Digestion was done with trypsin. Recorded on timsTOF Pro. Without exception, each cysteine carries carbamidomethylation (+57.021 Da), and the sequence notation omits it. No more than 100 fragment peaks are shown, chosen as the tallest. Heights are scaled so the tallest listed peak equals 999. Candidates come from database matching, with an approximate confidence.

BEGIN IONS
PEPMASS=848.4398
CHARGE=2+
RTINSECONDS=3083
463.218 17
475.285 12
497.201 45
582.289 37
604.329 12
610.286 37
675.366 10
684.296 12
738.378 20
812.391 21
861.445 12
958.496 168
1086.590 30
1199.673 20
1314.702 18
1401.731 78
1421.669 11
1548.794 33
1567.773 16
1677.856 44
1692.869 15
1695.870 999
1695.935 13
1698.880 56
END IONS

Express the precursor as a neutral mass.
Neutral mass: 1694.865 Da; formula: (m/z − 1.00728) × 2.

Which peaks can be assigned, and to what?
m/z 463.218: int FSDL
m/z 475.285: y4
m/z 497.201: b4
m/z 582.289: a5
m/z 604.329: y5
m/z 610.286: b5
m/z 675.366: y6
m/z 684.296: int PWAEAE
m/z 738.378: b6
m/z 861.445: y7
m/z 958.496: y8
m/z 1086.590: y9
m/z 1199.673: y10
m/z 1314.702: y11
m/z 1401.731: y12
m/z 1421.669: b12
m/z 1548.794: y13
m/z 1695.870: precursor

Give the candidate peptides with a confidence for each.
FFSDLKPWAEAEKK, probability 99%

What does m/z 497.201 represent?
Ion: b4. m/z: 497.201. Corresponds to the first 4 residues (FFSD), charge 1+.

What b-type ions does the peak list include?
b4, b5, b6 and b12.

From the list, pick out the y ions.
y4, y5, y6, y7, y8, y9, y10, y11, y12 and y13.

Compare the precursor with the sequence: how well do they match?
m/z (calc) = 848.4407; error = -1.0 ppm.